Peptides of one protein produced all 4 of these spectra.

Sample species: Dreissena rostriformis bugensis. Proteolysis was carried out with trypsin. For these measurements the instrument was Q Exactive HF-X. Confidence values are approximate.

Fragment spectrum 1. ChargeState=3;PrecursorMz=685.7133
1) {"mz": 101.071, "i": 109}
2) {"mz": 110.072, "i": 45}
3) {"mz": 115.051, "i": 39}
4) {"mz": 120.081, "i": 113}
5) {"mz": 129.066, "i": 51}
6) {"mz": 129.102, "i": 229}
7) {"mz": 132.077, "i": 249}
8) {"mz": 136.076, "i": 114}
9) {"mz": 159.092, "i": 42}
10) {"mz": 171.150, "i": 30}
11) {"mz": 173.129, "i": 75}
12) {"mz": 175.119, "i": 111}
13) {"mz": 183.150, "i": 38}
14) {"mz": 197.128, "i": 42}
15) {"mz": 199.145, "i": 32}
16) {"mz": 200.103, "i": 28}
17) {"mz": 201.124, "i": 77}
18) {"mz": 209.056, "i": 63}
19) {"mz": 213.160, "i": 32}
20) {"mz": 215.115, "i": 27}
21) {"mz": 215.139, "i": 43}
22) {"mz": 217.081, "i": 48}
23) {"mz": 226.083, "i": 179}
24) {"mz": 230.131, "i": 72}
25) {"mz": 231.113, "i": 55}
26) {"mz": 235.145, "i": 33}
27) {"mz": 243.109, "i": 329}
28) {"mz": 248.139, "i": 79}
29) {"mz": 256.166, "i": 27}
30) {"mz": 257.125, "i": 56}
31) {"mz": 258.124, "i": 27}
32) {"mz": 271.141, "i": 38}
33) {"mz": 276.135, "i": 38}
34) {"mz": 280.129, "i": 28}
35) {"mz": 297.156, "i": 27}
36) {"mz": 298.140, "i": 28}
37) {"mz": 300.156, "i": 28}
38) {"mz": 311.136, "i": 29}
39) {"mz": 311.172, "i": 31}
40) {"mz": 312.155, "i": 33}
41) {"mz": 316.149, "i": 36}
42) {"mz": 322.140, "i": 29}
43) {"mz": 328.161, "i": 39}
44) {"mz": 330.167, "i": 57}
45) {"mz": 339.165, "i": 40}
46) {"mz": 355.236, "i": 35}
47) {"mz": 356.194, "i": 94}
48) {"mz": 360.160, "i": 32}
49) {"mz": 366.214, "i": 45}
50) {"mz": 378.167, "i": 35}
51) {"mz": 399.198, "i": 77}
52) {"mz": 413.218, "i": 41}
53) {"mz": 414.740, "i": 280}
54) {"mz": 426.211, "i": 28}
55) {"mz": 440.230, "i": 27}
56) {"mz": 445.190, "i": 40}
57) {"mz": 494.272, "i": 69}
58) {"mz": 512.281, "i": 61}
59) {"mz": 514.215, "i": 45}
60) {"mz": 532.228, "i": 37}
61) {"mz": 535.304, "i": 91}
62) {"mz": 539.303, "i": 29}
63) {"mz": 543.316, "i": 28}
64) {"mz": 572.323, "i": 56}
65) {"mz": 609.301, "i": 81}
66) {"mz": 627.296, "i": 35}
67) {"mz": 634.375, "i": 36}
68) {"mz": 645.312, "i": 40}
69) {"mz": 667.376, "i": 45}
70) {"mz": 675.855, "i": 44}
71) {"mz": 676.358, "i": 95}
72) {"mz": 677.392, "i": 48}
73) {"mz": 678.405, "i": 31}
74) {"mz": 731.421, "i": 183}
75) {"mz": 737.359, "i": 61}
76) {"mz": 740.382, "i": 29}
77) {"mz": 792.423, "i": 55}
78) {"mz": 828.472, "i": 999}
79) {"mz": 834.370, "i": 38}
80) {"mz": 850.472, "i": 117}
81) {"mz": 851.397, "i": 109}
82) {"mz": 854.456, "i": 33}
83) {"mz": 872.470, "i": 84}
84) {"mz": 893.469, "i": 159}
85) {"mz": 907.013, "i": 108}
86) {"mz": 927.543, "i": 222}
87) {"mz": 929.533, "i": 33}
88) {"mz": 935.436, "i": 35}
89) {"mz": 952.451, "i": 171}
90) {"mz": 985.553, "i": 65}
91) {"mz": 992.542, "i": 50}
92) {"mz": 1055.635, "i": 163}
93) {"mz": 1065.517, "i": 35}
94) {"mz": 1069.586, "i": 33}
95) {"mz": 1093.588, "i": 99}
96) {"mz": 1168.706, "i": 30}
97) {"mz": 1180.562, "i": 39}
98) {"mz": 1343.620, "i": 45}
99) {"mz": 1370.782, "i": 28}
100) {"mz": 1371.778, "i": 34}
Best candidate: NQLSELDSIKVPPVFAAAR
P(correct): 0.99
Alternative assignments: none found
What each peak is: y1 = 175.119; y5 = 535.304; y7 = 731.421; y7++ = 366.214; y8 = 828.472; y8++ = 414.740; y9 = 927.543; y10 = 1055.635; y13 = 1370.782; y16++ = 850.472; y17++ = 907.013; b2 = 243.109; b3 = 356.194; b2-NH3 = 226.083; b3-NH3 = 339.165; a2 = 215.115; int LS-CO = 173.129; int VP = 197.128; int LS = 201.124; int SE = 217.081; int LDS-H2O = 298.140; int LSE-H2O = 312.155; int LDS = 316.149; int LSE = 330.167; immonium Q = 101.071; immonium F = 120.081; y13 isotope = 1371.778
Further peaks fit a co-eluting peptide: GAQAAIVVYDITNQDTFAR/3 at m/z 685.01, with b2 = 129.066; b3 = 257.125; b4 = 328.161; b5 = 399.198; y4 = 494.272; b6 = 512.281; y5 = 609.301; y6 = 737.359; y7 = 851.397; y8 = 952.451; y10 = 1180.562; y11 = 1343.620

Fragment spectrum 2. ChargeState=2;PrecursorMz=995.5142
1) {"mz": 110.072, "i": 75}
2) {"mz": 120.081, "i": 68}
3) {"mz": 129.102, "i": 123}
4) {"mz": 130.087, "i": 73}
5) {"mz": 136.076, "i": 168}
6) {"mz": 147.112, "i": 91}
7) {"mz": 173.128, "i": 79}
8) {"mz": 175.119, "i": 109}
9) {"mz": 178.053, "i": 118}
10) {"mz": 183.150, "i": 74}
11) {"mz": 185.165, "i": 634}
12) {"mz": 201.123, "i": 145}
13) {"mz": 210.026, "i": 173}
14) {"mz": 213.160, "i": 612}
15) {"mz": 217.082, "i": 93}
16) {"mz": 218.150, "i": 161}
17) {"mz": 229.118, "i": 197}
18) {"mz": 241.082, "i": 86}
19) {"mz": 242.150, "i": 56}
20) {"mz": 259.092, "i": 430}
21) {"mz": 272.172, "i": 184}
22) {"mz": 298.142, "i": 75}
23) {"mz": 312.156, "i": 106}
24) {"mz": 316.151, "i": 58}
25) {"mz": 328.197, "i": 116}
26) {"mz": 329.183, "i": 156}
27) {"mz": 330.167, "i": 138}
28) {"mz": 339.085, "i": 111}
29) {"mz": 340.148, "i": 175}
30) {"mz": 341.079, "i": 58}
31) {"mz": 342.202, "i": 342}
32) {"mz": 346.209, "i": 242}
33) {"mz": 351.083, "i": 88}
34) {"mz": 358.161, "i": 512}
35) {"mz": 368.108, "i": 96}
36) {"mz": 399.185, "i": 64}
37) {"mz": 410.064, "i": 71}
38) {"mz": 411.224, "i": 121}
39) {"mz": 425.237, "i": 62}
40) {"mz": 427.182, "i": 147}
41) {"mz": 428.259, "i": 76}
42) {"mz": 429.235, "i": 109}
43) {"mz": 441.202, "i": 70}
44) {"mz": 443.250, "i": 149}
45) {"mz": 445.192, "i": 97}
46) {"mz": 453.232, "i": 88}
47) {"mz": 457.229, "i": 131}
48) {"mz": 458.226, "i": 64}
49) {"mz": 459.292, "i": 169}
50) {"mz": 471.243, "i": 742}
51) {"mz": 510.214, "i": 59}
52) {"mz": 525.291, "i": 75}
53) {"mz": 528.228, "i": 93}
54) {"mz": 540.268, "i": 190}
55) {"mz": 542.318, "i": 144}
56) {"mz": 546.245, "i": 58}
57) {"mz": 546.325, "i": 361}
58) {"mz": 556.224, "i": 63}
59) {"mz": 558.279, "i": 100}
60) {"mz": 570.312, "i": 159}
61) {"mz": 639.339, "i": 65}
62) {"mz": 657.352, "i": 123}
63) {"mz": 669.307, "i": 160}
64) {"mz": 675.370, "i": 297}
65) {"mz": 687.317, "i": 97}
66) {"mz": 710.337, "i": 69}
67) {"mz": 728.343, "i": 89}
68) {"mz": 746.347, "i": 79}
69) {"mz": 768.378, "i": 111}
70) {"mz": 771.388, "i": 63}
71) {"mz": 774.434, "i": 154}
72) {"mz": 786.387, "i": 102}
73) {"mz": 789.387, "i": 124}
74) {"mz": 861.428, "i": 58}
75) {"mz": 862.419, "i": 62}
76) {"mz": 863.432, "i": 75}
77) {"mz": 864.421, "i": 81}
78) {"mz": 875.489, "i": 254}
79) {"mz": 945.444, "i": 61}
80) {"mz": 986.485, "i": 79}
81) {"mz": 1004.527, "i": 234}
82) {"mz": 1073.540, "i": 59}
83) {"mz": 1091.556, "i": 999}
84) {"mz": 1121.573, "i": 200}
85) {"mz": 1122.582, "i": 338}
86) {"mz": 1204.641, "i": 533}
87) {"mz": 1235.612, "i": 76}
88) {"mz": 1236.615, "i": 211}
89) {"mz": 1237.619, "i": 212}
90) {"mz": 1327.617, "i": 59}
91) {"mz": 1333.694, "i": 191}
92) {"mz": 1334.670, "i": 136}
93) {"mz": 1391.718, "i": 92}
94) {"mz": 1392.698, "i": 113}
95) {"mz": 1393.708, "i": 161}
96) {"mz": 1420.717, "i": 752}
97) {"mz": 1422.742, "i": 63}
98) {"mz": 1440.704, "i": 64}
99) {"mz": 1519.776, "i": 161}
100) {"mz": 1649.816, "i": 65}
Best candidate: LVEEVSEISETVESLQAK
P(correct): 0.99
Alternative assignments: none found
What each peak is: y1 = 147.112; y2 = 218.150; y3 = 346.209; y4 = 459.292; y5 = 546.325; y6 = 675.370; y7 = 774.434; y8 = 875.489; y9 = 1004.527; y10 = 1091.556; y11 = 1204.641; y12 = 1333.694; y13 = 1420.717; y14 = 1519.776; b2 = 213.160; b3 = 342.202; b4 = 471.243; b5 = 570.312; b6 = 657.352; b7 = 786.387; y1-H2O = 129.102; y1-NH3 = 130.087; y2-NH3 = 201.123; y3-H2O = 328.197; y3-NH3 = 329.183; y10-H2O = 1073.540; b4-H2O = 453.232; b6-H2O = 639.339; b7-H2O = 768.378; a2 = 185.165; a4 = 443.250; a5 = 542.318; int SE = 217.082; int VE = 229.118; int EE-H2O = 241.082; int LQ = 242.150; int EE = 259.092; int EVS-H2O = 298.142; int SEI-H2O = 312.156; int EVS = 316.151; int SEI = 330.167; int VEE-H2O = 340.148; int VEE = 358.161; int VSEI = 429.235; int EEVS = 445.192; int VEEV = 457.229; int ESLQ = 458.226

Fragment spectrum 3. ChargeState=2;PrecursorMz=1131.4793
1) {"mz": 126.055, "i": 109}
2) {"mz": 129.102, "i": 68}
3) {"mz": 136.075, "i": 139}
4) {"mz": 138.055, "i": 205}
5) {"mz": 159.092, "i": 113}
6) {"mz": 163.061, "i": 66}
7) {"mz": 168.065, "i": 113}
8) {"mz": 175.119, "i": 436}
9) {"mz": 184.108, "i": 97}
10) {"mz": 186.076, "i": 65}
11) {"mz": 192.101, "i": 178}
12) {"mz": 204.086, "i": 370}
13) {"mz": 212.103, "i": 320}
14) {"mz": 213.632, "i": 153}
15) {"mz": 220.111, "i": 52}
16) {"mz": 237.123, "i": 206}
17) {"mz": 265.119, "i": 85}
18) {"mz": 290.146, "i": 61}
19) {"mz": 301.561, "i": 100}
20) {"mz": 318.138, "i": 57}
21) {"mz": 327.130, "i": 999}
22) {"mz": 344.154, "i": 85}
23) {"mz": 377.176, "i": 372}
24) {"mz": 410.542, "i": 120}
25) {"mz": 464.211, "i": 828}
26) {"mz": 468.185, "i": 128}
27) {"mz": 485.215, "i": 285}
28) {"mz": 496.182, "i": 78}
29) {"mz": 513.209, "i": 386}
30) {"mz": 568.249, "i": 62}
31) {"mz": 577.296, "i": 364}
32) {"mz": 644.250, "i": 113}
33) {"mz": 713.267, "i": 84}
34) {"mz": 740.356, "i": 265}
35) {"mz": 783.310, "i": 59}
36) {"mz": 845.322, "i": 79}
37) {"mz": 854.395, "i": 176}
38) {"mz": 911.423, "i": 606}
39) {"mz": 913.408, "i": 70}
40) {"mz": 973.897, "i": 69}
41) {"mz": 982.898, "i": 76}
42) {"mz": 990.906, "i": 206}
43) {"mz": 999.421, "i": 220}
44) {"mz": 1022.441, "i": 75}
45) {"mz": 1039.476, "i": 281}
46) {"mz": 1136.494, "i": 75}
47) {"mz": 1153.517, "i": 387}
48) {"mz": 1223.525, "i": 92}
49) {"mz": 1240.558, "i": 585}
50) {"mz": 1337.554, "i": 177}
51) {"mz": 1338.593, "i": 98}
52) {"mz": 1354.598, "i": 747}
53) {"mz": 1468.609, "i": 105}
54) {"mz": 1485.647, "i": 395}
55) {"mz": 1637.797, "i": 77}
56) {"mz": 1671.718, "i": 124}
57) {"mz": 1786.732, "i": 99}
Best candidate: YTPNDWMNSNQGNYLSSDR
P(correct): 0.99
Alternative assignments: none found
What each peak is: y1 = 175.119; y2 = 290.146; y3 = 377.176; y4 = 464.211; y5 = 577.296; y6 = 740.356; y7 = 854.395; y8 = 911.423; y9 = 1039.476; y10 = 1153.517; y11 = 1240.558; y12 = 1354.598; y13 = 1485.647; y14 = 1671.718; y15 = 1786.732; y17++ = 999.421; b2 = 265.119; y9-NH3 = 1022.441; y10-NH3 = 1136.494; y10-H2O++ = 568.249; y11-NH3 = 1223.525; y12-NH3 = 1337.554; y13-NH3 = 1468.609; y17-NH3++ = 990.906; b3-H2O = 344.154; a2 = 237.123; int PN-CO = 184.108; int PN = 212.103; int PND = 327.130; int PNDW = 513.209; int PNDWM = 644.250; immonium Y = 136.075; immonium W = 159.092

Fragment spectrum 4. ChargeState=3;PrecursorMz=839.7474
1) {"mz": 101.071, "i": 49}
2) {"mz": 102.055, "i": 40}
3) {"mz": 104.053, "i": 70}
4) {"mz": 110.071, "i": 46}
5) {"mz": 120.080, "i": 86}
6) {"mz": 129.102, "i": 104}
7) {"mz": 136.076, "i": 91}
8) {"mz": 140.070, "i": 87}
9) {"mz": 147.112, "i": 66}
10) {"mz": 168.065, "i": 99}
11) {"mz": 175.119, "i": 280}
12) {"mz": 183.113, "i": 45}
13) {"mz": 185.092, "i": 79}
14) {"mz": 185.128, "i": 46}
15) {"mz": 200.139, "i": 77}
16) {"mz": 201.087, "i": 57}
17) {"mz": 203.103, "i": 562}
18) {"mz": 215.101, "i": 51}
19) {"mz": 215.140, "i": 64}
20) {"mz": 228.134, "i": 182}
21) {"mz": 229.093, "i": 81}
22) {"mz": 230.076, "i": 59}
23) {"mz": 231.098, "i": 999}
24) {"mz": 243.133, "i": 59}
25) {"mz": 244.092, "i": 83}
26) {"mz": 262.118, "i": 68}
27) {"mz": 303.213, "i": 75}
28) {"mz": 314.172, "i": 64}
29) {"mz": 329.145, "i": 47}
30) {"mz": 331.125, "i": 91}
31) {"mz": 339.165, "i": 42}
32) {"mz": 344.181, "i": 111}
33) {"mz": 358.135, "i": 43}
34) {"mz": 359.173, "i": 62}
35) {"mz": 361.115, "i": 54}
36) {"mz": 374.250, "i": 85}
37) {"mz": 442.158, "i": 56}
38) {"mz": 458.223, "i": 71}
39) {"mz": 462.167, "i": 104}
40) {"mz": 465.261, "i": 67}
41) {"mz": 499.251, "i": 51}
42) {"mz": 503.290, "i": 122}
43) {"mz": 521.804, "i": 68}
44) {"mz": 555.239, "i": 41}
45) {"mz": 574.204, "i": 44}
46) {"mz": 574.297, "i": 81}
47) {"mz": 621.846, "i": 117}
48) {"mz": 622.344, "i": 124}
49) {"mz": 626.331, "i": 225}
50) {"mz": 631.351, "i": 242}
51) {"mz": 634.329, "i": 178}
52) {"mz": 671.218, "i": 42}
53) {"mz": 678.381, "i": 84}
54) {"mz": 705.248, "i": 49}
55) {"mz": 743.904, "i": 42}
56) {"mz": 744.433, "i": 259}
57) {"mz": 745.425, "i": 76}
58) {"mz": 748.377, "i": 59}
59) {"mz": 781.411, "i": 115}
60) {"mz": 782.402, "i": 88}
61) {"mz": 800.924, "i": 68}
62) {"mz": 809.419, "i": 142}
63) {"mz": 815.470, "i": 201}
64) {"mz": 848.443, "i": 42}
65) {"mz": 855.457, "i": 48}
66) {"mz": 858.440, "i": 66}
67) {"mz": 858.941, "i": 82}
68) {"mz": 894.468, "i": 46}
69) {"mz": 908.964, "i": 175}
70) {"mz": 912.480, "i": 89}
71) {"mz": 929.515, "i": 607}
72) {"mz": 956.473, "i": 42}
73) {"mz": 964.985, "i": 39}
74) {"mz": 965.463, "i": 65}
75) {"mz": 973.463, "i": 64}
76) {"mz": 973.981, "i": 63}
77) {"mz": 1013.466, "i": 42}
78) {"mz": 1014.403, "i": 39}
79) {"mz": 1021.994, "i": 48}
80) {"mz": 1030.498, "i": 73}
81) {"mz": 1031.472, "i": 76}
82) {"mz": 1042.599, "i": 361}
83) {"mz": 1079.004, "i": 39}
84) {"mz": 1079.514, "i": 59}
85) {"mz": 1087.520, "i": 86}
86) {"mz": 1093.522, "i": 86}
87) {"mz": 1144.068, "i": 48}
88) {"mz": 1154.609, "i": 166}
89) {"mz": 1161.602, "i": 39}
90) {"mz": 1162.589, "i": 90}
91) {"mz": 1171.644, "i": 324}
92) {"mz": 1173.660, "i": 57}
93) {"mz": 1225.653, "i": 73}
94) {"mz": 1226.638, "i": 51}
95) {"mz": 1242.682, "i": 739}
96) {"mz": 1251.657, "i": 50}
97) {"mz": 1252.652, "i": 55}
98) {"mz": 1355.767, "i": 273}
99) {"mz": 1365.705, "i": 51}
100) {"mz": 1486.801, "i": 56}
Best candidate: TELNNETDNMIAEINALQEAKR
P(correct): 0.99
Alternative assignments: none found
What each peak is: y1 = 175.119; y2 = 303.213; y3 = 374.250; y4 = 503.290; y5 = 631.351; y6 = 744.433; y7 = 815.470; y8 = 929.515; y8++ = 465.261; y9 = 1042.599; y9++ = 521.804; y10 = 1171.644; y11 = 1242.682; y11++ = 621.846; y12 = 1355.767; y12++ = 678.381; y13 = 1486.801; y13++ = 743.904; y14++ = 800.924; y15++ = 858.440; y16++ = 908.964; y18++ = 1030.498; y19++ = 1087.520; y20++ = 1144.068; b2 = 231.098; b3 = 344.181; b4 = 458.223; y8-NH3 = 912.480; y10-NH3 = 1154.609; y11-NH3 = 1225.653; y18-NH3++ = 1021.994; y19-NH3++ = 1079.004; b5-NH3 = 555.239; b9-NH3 = 1014.403; a2 = 203.103; int IA = 185.128; int AK = 200.139; int AE = 201.087; int EL-CO = 215.140; int LN = 228.134; int NN = 229.093; int DN = 230.076; int EL = 243.133; int NE = 244.092; int IAE = 314.172; int QEA = 329.145; int TDN = 331.125; int NNE = 358.135; int NMI = 359.173; int DNM = 361.115; int TDNM = 462.167; immonium Q = 101.071; immonium E = 102.055; immonium M = 104.053; y11++ isotope = 622.344; y15++ isotope = 858.941; y19-NH3++ isotope = 1079.514

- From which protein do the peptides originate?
  Tektin (DPMN_034403, A0A9D4M8L3, Dreissena polymorpha).

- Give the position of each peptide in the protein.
  NQLSELDSIKVPPVFAAAR (87-105), YTPNDWMNSNQGNYLSSDR (112-130), TELNNETDNMIAEINALQEAKR (176-197), LVEEVSEISETVESLQAK (438-455).

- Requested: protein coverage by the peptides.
  Out of 507 residues, 78; that is 15%.